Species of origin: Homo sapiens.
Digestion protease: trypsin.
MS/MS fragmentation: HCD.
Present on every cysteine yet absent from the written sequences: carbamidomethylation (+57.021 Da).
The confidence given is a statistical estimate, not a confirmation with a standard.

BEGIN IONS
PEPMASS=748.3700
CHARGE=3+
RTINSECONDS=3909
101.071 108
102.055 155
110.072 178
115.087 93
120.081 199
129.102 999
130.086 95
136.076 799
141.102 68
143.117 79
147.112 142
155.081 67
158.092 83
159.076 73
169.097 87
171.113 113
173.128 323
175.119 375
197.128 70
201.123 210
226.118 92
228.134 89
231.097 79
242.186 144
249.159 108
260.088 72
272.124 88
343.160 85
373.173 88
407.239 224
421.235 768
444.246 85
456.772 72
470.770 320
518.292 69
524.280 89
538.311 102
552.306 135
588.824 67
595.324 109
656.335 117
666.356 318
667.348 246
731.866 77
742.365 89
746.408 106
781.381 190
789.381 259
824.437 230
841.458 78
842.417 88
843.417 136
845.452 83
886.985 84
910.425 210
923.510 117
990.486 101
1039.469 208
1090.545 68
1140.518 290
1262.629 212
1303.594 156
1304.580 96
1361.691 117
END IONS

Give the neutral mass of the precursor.
Multiplying (m/z − 1.00728) by 3 gives a neutral mass of 2242.088 Da.

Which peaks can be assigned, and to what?
- imm. E, 102.055
- imm. Y, 136.076
- y1-NH3, 158.092
- int. SA, 159.076
- int. IS-CO, 173.128
- y1, 175.119
- int. IS, 201.123
- int. TE, 231.097
- b8²⁺, 421.235
- b9²⁺, 470.770
- y4, 524.280
- b10²⁺, 552.306
- y5, 595.324
- y6, 666.356
- b12²⁺, 667.348
- b13²⁺, 731.866
- precursor-H2O³⁺, 742.365
- y7, 781.381
- b14²⁺, 789.381
- b8-NH3, 824.437
- b8, 841.458
- y8, 910.425
- b9-NH3, 923.510
- y9, 1039.469
- y10, 1140.518
- y11, 1303.594

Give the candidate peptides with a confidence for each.
RRGAISAEVYTEEDAASYVR - 99%

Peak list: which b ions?
b8, b9, b10, b12, b13 and b14.

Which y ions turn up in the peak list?
y1, y4, y5, y6, y7, y8, y9, y10 and y11.

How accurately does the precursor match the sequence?
Calc. m/z 748.3732, error -4.3 ppm.